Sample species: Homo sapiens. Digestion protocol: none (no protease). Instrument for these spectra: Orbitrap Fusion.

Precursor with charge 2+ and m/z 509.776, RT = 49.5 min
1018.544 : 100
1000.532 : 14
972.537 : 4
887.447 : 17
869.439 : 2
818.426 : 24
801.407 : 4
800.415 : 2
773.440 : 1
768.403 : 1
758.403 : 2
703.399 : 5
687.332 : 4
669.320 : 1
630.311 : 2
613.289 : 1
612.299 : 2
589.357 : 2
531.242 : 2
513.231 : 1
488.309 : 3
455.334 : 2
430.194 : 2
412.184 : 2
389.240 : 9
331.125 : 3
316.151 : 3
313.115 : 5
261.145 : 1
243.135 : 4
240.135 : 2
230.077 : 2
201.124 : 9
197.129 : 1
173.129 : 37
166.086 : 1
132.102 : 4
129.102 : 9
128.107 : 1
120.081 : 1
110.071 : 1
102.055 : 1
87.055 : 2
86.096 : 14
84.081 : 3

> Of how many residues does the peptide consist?
9 residues long.

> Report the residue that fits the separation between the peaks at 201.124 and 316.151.
The step is 115.027; aspartate (D) has residue mass 115.027 and matches it.

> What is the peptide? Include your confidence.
{"SLDNTVKEL": "99%"}

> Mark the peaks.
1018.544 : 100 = parent
1000.532 : 14 = none
972.537 : 4 = none
887.447 : 17 = b8
869.439 : 2 = b8-H2O
818.426 : 24 = y7
801.407 : 4 = y7-NH3
800.415 : 2 = y7-H2O
773.440 : 1 = none
768.403 : 1 = none
758.403 : 2 = b7
703.399 : 5 = y6
687.332 : 4 = none
669.320 : 1 = none
630.311 : 2 = b6
613.289 : 1 = b6-NH3
612.299 : 2 = b6-H2O
589.357 : 2 = y5
531.242 : 2 = b5
513.231 : 1 = b5-H2O
488.309 : 3 = y4
455.334 : 2 = none
430.194 : 2 = b4
412.184 : 2 = b4-H2O
389.240 : 9 = y3
331.125 : 3 = DNT internal
316.151 : 3 = b3
313.115 : 5 = DNT-H2O internal
261.145 : 1 = y2
243.135 : 4 = y2-H2O
240.135 : 2 = none
230.077 : 2 = DN internal
201.124 : 9 = b2
197.129 : 1 = none
173.129 : 37 = a2
166.086 : 1 = none
132.102 : 4 = y1
129.102 : 9 = none
128.107 : 1 = none
120.081 : 1 = none
110.071 : 1 = none
102.055 : 1 = immonium E
87.055 : 2 = immonium N
86.096 : 14 = immonium L/I
84.081 : 3 = immonium K-NH3

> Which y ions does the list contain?
y1, y2, y3, y4, y5, y6 and y7.

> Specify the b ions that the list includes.
b2, b3, b4, b5, b6, b7 and b8.

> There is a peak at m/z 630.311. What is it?
The peak at m/z 630.311 is b6: the first 6 residues (SLDNTV), charge 1+.

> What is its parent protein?
Laminin subunit beta-1 (LAMB1, P07942), residues 1294 to 1302.